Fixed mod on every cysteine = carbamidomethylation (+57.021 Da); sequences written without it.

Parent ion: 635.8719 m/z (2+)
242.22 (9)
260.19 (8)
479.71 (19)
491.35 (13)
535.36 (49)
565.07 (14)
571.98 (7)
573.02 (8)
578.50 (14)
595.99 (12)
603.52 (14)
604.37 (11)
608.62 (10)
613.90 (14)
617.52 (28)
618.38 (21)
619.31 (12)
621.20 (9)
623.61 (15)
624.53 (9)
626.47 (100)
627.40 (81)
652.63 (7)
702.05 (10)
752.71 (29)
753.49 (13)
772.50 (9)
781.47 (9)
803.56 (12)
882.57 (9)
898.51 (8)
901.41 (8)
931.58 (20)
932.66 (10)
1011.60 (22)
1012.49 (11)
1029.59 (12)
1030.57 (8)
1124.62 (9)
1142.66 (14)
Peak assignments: y2 = 260.19 | y7 = 772.50 | y8 = 901.41 | y9 = 1029.59 | y10 = 1142.66 | y10++ = 571.98 | b2 = 242.22 | b8 = 898.51 | b9 = 1011.60 | b10 = 1124.62 | precursor-H2O++ = 626.47 | b9 M+1 = 1012.49 | y9 M+1 = 1030.57
Interpretation: KLQEQAEAILK
How sure: 99%
Chemical formula: C56H99N15O18
Precursor mass error: -0.0 ppm
Explained intensity: 32%
Backbone bonds with an ion: 7 of 10
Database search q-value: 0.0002
Species: Ceratopteris richardii
Precursor neutral mass: 1269.729 Da
Order not shown by the fragments: Q5-A8

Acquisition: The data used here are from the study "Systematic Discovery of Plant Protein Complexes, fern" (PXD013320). Sample: Ceratopteris richardii. The sample: run type: fraction series; material: frond extract; extract: native extract, size exclusion chromatography. Proteins were digested with trypsin. Which instrument? Orbitrap Fusion. Fragments were measured at unit resolution, so match them within 0.5 m/z.